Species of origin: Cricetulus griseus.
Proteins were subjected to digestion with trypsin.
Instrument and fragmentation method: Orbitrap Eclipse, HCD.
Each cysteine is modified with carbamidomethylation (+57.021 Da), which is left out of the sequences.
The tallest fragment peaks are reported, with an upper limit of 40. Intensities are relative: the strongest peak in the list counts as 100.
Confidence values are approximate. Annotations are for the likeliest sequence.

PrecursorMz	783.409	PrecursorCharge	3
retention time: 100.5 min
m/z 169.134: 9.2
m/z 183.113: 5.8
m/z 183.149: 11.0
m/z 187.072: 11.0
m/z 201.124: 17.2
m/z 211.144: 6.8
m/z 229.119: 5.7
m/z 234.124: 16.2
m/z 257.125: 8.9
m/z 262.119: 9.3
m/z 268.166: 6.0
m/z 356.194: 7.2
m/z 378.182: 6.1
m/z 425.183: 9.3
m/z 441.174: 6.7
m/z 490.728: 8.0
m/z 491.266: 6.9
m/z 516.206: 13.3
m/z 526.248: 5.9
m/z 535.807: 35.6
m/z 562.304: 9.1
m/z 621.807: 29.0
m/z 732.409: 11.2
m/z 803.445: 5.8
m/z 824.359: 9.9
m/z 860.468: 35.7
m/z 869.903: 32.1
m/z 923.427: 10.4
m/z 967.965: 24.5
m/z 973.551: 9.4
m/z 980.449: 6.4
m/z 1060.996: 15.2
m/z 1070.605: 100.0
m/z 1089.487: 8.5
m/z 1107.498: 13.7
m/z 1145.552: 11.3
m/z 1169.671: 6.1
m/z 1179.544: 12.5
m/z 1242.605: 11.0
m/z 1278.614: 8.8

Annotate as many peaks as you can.
378.182: y3 +ACK, 491.266: y4 +L, 562.304: y5 +A, 732.409: y7 +GI, 803.445: y8 +A, 860.468: y9 +G, 973.551: y10 +L, 1070.605: y11 +P, 535.807: y11++, 1169.671: y12 +V, 262.119: b2 +NF, 425.183: b3 +Y, 824.359: b8, 923.427: b9 +V, 980.449: b10 +G, 1179.544: b12 +AQ, 1278.614: b13 +V, 234.124: a2, 183.149: int(PL-CO), 211.144: int(PL), 257.125: int(GAQ), 268.166: int(PLG), 356.194: int(VGAQ)

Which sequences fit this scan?
1. NFYGGN[Deamidated]GIVGAQVPLGAGIALACK	0.90

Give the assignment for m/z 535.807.
m/z 535.807: y11++, the last 11 residues (PLGAGIALACK), charge 2+.